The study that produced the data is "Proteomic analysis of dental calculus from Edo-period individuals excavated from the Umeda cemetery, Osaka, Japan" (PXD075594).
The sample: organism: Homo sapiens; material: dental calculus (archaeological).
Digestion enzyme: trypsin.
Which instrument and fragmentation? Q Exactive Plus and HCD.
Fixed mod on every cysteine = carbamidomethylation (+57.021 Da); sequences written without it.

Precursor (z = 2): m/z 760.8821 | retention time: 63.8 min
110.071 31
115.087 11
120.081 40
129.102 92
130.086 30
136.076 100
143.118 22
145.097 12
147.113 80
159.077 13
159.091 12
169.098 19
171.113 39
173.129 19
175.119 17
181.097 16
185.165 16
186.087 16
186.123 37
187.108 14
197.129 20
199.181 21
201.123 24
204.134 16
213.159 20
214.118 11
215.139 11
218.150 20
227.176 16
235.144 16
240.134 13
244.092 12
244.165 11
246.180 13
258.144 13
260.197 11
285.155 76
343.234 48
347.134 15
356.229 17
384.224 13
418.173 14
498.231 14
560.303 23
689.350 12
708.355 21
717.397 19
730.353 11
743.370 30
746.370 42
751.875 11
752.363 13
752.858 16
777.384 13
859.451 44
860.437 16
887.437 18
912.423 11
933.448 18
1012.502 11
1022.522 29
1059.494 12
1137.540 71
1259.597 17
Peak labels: 147.11 (y_1 +K); 260.20 (y_2 +I); 560.30 (y_5 +GEN); 689.35 (y_6 +E); 746.37 (y_7 +G); 859.45 (y_8 +L); 1022.52 (y_9 +Y); 1137.54 (y_10 +N(+0.98)); 171.11 (b_2 +VA); 285.16 (b_3 +N); 384.22 (b_4 +V); 129.10 (y_1-H2O); 130.09 (y_1-NH3); 356.23 (y_3-H2O); 143.12 (a_2); 751.88 (prec-H2O++); 752.36 (prec-NH3++); 186.09 (int(AN)); 186.12 (int(NV-CO)); 214.12 (int(NV)); 244.09 (int(EN)); 136.08 (imm(Y)); 752.86 (prec-NH3++ isotope)
Assignment: VANVN(+0.98)YLGEGENIK
Conf.: secure
PTMs: deamidation on N5; Chemical formula: C66H105N17O24; Precursor error: -1.4 ppm; Backbone bonds with an ion: 10 of 13; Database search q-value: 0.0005; Precursor neutral mass: 1519.750 Da